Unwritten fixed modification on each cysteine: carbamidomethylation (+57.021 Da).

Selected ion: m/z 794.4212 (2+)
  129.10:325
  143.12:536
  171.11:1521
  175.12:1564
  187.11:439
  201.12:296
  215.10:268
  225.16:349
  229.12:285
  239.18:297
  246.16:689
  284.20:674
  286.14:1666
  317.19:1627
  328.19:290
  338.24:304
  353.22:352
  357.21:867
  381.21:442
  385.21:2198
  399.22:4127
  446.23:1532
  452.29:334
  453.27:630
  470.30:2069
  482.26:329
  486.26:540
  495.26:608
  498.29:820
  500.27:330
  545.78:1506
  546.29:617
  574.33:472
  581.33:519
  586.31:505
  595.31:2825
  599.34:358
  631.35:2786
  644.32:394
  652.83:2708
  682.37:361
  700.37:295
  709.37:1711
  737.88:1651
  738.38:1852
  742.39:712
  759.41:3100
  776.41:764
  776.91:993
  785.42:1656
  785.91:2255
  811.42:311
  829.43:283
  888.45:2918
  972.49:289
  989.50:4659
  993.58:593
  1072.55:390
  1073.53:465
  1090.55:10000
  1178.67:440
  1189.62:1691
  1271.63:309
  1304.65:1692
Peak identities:
| m/z | ion |
|---|---|
| 143.12 | a2 |
| 171.11 | b2 |
| 175.12 | y1 |
| 187.11 | int. DV-28 |
| 201.12 | int. VT |
| 215.10 | int. DV |
| 229.12 | int. LD |
| 246.16 | y2 |
| 284.20 | b3 |
| 286.14 | int. GLD |
| 317.19 | y3 |
| 328.19 | int. LDV |
| 381.21 | b4-18 |
| 385.21 | int. GLDV |
| 399.22 | b4 |
| 446.23 | y4 |
| 470.30 | a5 |
| 495.26 | y9^2 |
| 498.29 | b5 |
| 545.78 | y10^2 |
| 574.33 | y5 |
| 581.33 | b6-18 |
| 586.31 | y11-18^2 |
| 595.31 | y11^2 |
| 599.34 | b6 |
| 631.35 | y6 |
| 652.83 | y12^2 |
| 682.37 | b7-18 |
| 709.37 | y13^2 |
| 737.88 | y14^2 |
| 738.38 | y14^2 M+1 |
| 742.39 | y7-17 |
| 759.41 | y7 |
| 785.42 | prec-18^2 |
| 785.91 | prec-17^2 |
| 811.42 | b8-18 |
| 829.43 | b8 |
| 888.45 | y8 |
| 989.50 | y9 |
| 1072.55 | y10-18 |
| 1073.53 | y10-17 |
| 1090.55 | y10 |
| 1189.62 | y11 |
| 1304.65 | y12 |
Suggested sequence: LGLDVTTEQGKEAAR (confidence 0.99)
Modified residues: none
Elemental formula: C66H114N20O25
Share of listed intensity explained: 88%
Source protein: Endoribonuclease L-PSP family protein (C7S16_2431, A0AAW9CYS7)
Location: 53-67
Residues whose order the peaks leave open: none

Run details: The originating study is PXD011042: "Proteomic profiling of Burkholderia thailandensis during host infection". Species in the dataset: Homo sapiens and Burkholderia thailandensis. Recorded for this sample: extract: total lysate (input); fraction: gel band 10. Digested with trypsin. These spectra were measured on Q Exactive.